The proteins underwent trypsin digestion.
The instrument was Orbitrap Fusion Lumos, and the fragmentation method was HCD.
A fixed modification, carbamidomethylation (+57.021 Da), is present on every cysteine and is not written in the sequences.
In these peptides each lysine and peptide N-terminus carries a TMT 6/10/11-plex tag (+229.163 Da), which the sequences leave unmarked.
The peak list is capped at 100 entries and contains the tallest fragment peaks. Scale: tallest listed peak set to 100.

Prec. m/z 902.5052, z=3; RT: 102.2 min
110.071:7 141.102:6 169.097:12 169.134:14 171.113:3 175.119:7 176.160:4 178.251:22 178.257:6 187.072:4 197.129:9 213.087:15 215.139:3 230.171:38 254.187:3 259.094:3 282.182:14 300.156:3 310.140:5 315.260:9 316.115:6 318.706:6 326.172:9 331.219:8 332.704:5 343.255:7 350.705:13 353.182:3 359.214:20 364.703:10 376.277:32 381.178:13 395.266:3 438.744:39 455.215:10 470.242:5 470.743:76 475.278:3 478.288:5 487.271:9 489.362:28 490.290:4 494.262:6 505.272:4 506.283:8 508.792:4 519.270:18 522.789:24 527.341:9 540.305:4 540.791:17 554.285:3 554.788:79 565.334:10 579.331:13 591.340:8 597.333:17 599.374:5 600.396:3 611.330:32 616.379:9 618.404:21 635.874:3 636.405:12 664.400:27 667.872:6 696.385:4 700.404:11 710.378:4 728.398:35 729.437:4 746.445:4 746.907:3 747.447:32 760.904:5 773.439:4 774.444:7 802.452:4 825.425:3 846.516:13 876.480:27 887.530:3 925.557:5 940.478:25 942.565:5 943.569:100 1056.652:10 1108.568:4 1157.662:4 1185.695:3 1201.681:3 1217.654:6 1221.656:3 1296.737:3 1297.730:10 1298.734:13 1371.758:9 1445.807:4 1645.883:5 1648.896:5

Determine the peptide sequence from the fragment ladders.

The precursor's neutral mass is 2704.494 Da, given m/z 902.5052 and charge 3+.

From the C-terminus, the y series, with water plus one proton (19.018) as its origin:
y1 376.277: +357.259 = K(+229.16)
y2 489.362: +113.085 = L/I
y3 618.404: +129.042 = E
y4 747.447: +129.043 = E
y5 846.516: +99.069 = V
y6 943.569: +97.053 = P
y7 1056.652: +113.083 = L/I
y8 1185.695: +129.043 = E
y? 1371.758: +186.063 = a gap that may be W, or A + D, or E + G (this step gives no order)
Taking the last y ion from MH+ leaves 1333.74 = an unresolved gap

The b series goes from the N-terminus, and its starting value is a proton (1.007):
b1 343.255: +342.248 = L/I with the terminal +229.16
b2 490.290: +147.035 = M(+15.99)
b3 591.340: +101.050 = T
b4 728.398: +137.058 = H
b6 940.478: +212.080 = a gap that may be D + P (this step gives no order)
b8 1108.568: +168.090 = a gap that may be A + P (this step gives no order)
b9 1221.656: +113.088 = L/I

Across the two ladders, b 1221.656 to the complement of y 1371.758: 113.09 = L/I

From these steps alone: LM[Oxidation]TH[212.080][168.090]LL[186.063]ELPVEELK. Leu and Ile weigh the same, so both are written L.

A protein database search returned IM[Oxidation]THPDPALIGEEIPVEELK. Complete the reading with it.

212.080 = PD (calculated 212.080)
168.090 = PA (calculated 168.090)
186.063 = GE (calculated 186.064)
Total: 2704.476 Da calculated, 2704.494 Da from the precursor.

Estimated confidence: 0.99
Fragment ions:
y6 943.569
b8++ 554.788
b6++ 470.743
cleaved tag 230.171
b4 728.398
b9++ 611.330
y4 747.447
y1 376.277
y2 489.362
b4-CH4SO 664.400
b6-CH4SO 876.480
b6 940.478
y3 618.404
b7++ 519.270
PD internal 213.087
PV-CO internal 169.134
PAL internal 282.182
PDPA internal 381.178
y5 846.516
PA internal 169.097
a4 700.404
b4++ 364.703
PVEE internal 455.215
y7 1056.652
a1 315.260
PV internal 197.129
y10 1371.758
PVE internal 326.172
b3-CH4SO 527.341
b3 591.340
b1 343.255
imm(H) 110.071
PA-CO internal 141.102
GEE internal 316.115
PDPAL internal 494.262
b10++ 667.872
y6-H2O 925.557
PDP internal 310.140
b12++ 760.904
b2 490.290
GE internal 187.072
b8 1108.568
y4-H2O 729.437
b9-CH4SO 1157.662
b11++ 696.385
b13++ 825.425
IG internal 171.113
IGE internal 300.156
y9-H2O 1296.737
y3-H2O 600.396
y8 1185.695
EE internal 259.094
b9 1221.656
PALI internal 395.266